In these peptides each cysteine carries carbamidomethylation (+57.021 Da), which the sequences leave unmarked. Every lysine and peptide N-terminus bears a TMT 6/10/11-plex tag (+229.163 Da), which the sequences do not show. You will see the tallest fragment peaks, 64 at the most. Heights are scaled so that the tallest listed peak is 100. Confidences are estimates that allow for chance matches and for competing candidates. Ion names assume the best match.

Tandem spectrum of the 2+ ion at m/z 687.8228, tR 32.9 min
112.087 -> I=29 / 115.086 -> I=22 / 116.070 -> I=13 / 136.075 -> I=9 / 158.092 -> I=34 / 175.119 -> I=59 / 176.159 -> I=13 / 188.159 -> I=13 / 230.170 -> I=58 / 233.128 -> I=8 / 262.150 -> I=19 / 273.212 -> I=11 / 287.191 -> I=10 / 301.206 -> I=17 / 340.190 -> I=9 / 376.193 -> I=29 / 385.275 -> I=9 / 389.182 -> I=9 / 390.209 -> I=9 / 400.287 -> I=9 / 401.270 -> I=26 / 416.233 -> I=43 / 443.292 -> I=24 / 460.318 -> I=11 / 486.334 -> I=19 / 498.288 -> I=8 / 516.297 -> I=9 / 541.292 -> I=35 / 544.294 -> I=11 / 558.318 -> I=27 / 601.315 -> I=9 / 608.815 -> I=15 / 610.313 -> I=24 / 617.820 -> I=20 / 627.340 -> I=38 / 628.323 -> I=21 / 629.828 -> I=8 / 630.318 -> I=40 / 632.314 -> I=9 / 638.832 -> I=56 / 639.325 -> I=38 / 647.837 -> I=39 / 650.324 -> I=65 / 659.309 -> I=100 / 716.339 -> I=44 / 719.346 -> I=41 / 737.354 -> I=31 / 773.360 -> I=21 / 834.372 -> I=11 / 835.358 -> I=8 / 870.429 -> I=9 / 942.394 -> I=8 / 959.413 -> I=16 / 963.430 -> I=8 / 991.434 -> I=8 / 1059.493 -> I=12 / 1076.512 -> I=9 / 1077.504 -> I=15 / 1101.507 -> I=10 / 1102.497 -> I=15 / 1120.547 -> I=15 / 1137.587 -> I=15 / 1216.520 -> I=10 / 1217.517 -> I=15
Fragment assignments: {"y(1) +R": 175.12, "y(4) +GSG": 376.19, "y(7) +GPE": 659.31, "y(10) +QGD": 959.41, "b(1) +A": 301.21, "b(2) +D": 416.23, "b(3) +Q": 544.29, "b(4) +G": 601.32, "b(5) +D": 716.34, "b(6) +G": 773.36, "y(1)-NH3": 158.09, "y(10)-NH3": 942.39, "a(1)": 273.21, "a(3)": 516.30, "immonium R-NH3": 112.09, "tag ion": 230.17}
Peptide call: ADQGDGPEGSGR
Estimated probability: 90%
Lower-ranked matches: n/a
Mods: only the fixed ones | Calculated monoisotopic mass: 1373.6374 Da | Error: -4.6 ppm | Matched intensity: 35% | Bonds covered: 8 of 11 | From protein: BRCA1-A complex subunit RAP80 (UIMC1, Q96RL1)

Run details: Sample from Homo sapiens. Recorded for this sample: strain: KKU-100; material: biliary tract cancer cells; extract: whole proteome. Digest: trypsin. Note that the instrument was Q Exactive.